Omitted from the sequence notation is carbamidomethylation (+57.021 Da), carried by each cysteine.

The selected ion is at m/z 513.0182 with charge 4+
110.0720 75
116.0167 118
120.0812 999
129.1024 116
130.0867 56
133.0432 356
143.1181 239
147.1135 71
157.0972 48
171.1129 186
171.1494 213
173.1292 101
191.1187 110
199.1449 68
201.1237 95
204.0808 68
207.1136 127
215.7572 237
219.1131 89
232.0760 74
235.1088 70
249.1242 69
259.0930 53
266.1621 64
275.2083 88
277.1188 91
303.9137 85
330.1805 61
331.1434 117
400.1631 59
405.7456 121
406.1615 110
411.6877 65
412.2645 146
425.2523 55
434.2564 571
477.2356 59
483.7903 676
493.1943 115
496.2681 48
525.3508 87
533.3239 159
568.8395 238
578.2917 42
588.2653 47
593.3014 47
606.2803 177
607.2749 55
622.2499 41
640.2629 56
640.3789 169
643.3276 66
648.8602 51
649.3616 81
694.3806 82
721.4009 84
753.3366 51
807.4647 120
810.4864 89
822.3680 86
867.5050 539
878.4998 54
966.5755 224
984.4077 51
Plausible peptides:
1. ISFEEFCAVVGGLDIHKK (0.99)
Modifications: only the fixed ones | Formula: C93H145N23O27S | Monoisotopic mass: 2048.0401 Da | Mass error: +1.8 ppm | Backbone bonds with an ion: 14 of 17 | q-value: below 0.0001 | Protein: Calcineurin subunit B type 1 (Ppp3r1, Q63810) | Location: 148-165 | Protein's organism: Mus musculus | Neutral mass: 2048.044 Da
Marked peaks: 110.0720 is H immonium, 120.0812 is F immonium, 129.1024 is y1-H2O, 130.0867 is y1-NH3, 133.0432 is C(cam) immonium, 143.1181 is int AV-CO, 147.1135 is y1, 157.0972 is int VG, 171.1129 is int AV, 171.1494 is int VV-CO, 173.1292 is a2, 199.1449 is int VV, 201.1237 is b2, 204.0808 is int CA-CO, 207.1136 is int SF-CO, 232.0760 is int CA, 235.1088 is int SF, 249.1242 is int FE-CO, 259.0930 is int EE, 266.1621 is int HK, 275.2083 is y2, 277.1188 is int FE, 330.1805 is b3-H2O, 331.1434 is int CAV, 405.7456 is y7++, 406.1615 is int FEE, 412.2645 is y3, 425.2523 is y8-H2O++, 434.2564 is y8++, 477.2356 is b4, 483.7903 is y9++, 493.1943 is int SFEE, 525.3508 is y4, 533.3239 is y10++, 568.8395 is y11++, 588.2653 is b5-H2O, 606.2803 is b5, 640.3789 is y5, 648.8602 is y12++, 810.4864 is y7, 867.5050 is y8, 966.5755 is y9, 984.4077 is b8

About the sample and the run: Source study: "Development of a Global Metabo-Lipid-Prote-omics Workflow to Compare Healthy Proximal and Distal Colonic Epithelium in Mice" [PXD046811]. The sample comes from Mus musculus. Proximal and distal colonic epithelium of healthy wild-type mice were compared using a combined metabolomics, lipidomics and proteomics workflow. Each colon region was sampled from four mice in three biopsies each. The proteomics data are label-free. Sample details: genotype: wild type; health: healthy. Protease: trypsin. Fragmentation: HCD; instrument: Q Exactive HF-X.